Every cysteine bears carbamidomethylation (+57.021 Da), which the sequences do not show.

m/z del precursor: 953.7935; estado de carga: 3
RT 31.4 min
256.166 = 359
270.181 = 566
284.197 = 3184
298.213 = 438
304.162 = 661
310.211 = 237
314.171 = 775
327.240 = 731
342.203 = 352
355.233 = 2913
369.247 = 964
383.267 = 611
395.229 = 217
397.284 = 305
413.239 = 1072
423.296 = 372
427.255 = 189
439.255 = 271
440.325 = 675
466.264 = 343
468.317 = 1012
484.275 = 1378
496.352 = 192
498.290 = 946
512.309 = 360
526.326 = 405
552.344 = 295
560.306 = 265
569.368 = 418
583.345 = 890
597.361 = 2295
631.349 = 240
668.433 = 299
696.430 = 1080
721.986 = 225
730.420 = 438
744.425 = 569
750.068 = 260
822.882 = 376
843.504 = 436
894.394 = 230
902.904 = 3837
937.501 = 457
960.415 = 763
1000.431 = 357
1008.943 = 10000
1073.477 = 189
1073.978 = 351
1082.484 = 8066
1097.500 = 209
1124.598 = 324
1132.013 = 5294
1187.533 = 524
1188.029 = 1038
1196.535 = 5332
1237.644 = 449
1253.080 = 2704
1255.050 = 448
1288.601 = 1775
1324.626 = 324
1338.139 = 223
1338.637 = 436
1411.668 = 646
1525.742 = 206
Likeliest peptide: LAVALEVFPDCPTLECTPQREEER
Assignment confidence: very likely, 90%
Alternative assignments: none found
Calculated mass: 2858.3579 Da
Bond coverage: 11 of 23
Protein match: Peptidase, S9C (Acylaminoacyl-peptidase) subfamily (MXAN_6601, Q1CY03)
Measured neutral mass: 2858.359 Da
Order not fixed by the main ion series: L1-A2, P12-E22, E23-R24
Fragment matches:
y2	304.162
y13++	822.882
y14++	902.904
y15++	960.415
y16++	1008.943
y17++	1082.484
y18++	1132.013
y19++	1196.535
y20++	1253.080
y21++	1288.601
y22++	1338.139
b3	284.197
b4	355.233
b5	468.317
b6	597.361
b7	696.430
b8	843.504
y14-NH3++	894.394
y16-NH3++	1000.431
y17-H2O++	1073.477
y17-NH3++	1073.978
y19-NH3++	1188.029
a4	327.240
a5	440.325
a6	569.368
a7	668.433
internal-ALE	314.171
internal-LEV	342.203
internal-VALE	413.239
y22++ iso1	1338.637

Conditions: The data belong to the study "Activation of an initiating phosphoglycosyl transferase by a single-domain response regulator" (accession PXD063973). Organism(s): Myxococcus xanthus DK 1622. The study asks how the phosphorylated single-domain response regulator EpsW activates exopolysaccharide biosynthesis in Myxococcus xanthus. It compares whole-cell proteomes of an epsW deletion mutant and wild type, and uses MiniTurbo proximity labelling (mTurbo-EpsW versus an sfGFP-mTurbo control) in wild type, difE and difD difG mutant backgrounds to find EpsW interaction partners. Conditions of this sample: strain: DK1622 background; material: cells. The digesting enzyme was trypsin. Spectra from Orbitrap Exploris 480, fragmentation method HCD.